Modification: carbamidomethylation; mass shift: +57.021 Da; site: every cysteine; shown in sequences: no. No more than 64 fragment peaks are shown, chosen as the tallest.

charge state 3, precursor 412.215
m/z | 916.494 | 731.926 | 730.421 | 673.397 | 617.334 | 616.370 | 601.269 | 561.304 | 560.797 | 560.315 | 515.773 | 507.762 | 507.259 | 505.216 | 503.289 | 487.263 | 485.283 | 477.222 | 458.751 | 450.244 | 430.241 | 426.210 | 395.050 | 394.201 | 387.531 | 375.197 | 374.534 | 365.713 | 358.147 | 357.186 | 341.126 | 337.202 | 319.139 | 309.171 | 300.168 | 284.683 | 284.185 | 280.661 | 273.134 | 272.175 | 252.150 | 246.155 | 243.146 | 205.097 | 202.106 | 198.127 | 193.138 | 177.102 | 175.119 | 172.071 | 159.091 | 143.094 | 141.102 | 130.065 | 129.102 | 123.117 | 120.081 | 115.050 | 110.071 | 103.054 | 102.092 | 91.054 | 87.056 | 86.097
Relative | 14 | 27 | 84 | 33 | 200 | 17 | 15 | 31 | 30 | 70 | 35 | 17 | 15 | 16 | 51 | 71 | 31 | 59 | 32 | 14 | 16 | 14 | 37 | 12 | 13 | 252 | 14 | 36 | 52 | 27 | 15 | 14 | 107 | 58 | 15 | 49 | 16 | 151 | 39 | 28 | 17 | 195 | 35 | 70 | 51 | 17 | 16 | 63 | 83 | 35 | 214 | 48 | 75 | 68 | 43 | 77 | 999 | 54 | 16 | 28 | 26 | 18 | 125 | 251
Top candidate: FGNWLK(gg)EAR
Estimated confidence: 0.99
Could also be: nothing close
Formula: C56H83N17O15
Organism: Mus musculus
Observed mass: 1233.623 Da
Explained peaks: 175.119 -> y1, 246.155 -> y2, 375.197 -> y3, 617.334 -> y4, 309.171 -> y4++, 730.421 -> y5, 365.713 -> y5++, 916.494 -> y6, 458.751 -> y6++, 515.773 -> y7++, 205.097 -> b2, 319.139 -> b3, 505.216 -> b4, 357.186 -> y3-H2O, 300.168 -> y4-H2O++, 507.259 -> y7-NH3++, 601.269 -> b5-NH3, 177.102 -> a2, 477.222 -> a4, 172.071 -> internal GN, 358.147 -> internal GNW, 86.097 -> immonium L/I, 87.056 -> immonium N, 120.081 -> immonium F, 159.091 -> immonium W, 507.762 -> y7-NH3++ isotope

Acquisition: This one is from Mus musculus. Sample details: material: macrophages; treatment: vehicle (PBS); extract: K-ε-GG ubiquitin remnant peptide enrichment. Proteins were proteolysed with trypsin. Instrument used: Q Exactive. Fragmentation used: HCD.